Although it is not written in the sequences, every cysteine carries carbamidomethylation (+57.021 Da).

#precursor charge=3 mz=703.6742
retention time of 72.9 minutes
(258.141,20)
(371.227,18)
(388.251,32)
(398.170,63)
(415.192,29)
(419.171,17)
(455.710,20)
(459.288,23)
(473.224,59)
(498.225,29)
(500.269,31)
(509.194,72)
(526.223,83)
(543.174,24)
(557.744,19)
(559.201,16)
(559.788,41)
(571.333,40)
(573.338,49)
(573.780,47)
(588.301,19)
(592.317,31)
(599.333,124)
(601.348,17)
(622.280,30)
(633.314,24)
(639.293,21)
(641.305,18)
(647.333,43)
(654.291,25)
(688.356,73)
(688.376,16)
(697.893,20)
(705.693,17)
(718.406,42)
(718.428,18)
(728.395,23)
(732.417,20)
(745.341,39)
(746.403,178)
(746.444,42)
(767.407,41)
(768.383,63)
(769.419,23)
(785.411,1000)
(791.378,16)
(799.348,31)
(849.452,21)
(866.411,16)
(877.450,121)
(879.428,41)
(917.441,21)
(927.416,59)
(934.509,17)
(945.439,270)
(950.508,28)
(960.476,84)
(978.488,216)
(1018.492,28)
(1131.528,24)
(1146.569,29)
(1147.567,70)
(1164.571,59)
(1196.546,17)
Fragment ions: 388.251 -> y3 +QIK | 459.288 -> y4 +A | 573.338 -> y5 +N | 688.356 -> y6 +D | 785.411 -> y7 +P | 945.439 -> y8 +C | 473.224 -> y8^2 | 1131.528 -> y9 +W | 258.141 -> b2 +KE | 500.269 -> b4 +EL | 599.333 -> b5 +V | 746.403 -> b6 +F | 877.450 -> b7 +M | 978.488 -> b8 +T | 1164.571 -> b9 +W | 371.227 -> y3-NH3 | 767.407 -> y7-H2O | 768.383 -> y7-NH3 | 927.416 -> y8-H2O | 557.744 -> y9-NH3^2 | 917.441 -> y15-H2O^2 | 728.395 -> b6-H2O | 960.476 -> b8-H2O | 1146.569 -> b9-H2O | 573.780 -> b9-H2O^2 | 654.291 -> b10-NH3^2 | 718.406 -> a6 | 849.452 -> a7 | 419.171 -> internal-MTW | 526.223 -> internal-PDNAQ
ID: KEELVFMTWCPDNAQIK 99%
Modified residues: only the fixed ones; Monoisotopic mass: 2108.0071 Da; Mass error: -3.0 ppm; Share of listed intensity explained: 74%; Bonds covered: 12 of 16; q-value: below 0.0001; Protein match: Destrin-like (cfl1l, A0A8C9YPG2); Neutral mass: 2108.001 Da; Order not shown by the fragments: K1-E2, E3-L4, Q15-K17

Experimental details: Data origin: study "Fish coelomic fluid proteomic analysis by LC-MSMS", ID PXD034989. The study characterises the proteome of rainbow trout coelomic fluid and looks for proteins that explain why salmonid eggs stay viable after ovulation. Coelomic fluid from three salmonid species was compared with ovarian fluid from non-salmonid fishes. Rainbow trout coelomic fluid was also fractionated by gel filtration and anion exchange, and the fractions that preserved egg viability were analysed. The sample was digested using trypsin. Source instrument: timsTOF Pro.